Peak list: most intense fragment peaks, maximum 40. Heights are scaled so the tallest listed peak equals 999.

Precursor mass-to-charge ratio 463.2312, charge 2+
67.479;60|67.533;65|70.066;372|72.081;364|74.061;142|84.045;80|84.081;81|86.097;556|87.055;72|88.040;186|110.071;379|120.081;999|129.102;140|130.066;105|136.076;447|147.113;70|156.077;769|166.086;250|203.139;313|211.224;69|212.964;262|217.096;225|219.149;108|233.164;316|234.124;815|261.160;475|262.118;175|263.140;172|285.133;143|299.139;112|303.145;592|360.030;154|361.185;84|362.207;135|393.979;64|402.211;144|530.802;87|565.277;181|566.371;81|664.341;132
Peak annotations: 156.077 [y1+] | 303.145 [y2+] | 402.211 [y3+] | 565.277 [y4+] | 664.341 [y5+] | 262.118 [b2+] | 361.185 [b3+] | 285.133 [y2-H2O+] | 87.055 [a1+] | 234.124 [a2+] | 263.140 [int. VY] | 362.207 [int. VYV] | 72.081 [immonium V] | 110.071 [immonium H] | 120.081 [immonium F] | 136.076 [immonium Y]
Leading candidate: NFVYVFH
Conf.: almost certain
Alternative assignments: none found
Modified residues: none; Calculated mass: 924.4494 Da; Species: Bos taurus; Precursor neutral mass: 924.448 Da; Termini: one end was not made by the enzyme

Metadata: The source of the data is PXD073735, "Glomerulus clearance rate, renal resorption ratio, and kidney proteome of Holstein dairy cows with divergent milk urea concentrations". The specimen is from Bos taurus. For digestion, trypsin was used. The instrument used was Q Exactive HF.